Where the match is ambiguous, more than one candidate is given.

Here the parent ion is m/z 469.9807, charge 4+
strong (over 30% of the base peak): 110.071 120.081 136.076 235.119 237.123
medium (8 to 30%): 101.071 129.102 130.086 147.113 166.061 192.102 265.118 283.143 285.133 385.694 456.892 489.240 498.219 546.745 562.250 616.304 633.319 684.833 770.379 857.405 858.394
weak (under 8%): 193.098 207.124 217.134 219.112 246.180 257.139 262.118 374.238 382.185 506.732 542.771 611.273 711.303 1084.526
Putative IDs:
* TYFPHFNLSHGSDQVK - 99%
PTMs: none
Formula: C86H121N23O25
Calculated monoisotopic mass: 1875.8904 Da
Precursor error: +1.8 ppm
Share of listed intensity explained: 83%
Bond coverage: 11 of 15
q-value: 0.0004
Measured neutral mass: 1875.894 Da
Order taken from the database: T1-Y2, N7-L8, G11-D13
Fragment matches:
101.07 imm. Q
110.07 imm. H
120.08 imm. F
129.10 y1-H2O
130.09 y1-NH3
136.08 imm. Y
147.11 y1
207.12 internal-PH-CO
235.12 internal-PH
237.12 a2
246.18 y2
257.14 internal-HF-CO
262.12 internal-FN
265.12 b2
285.13 internal-HF
374.24 y3
382.19 internal-FPH
385.69 y7++
456.89 y12+++
489.24 y13+++
542.77 y10++
616.30 y11++
633.32 y6
684.83 y12++
770.38 y7
857.41 y8
1084.53 y10

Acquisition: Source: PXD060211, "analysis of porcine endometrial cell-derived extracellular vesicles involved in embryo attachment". Origin (species): Sus scrofa domesticus. Sample details: strain: primary endometrial cells; material: extracellular vesicles from cell culture medium; medium: DMEM without fetal bovine serum. Digestion: trypsin. Acquisition was done on Q Exactive.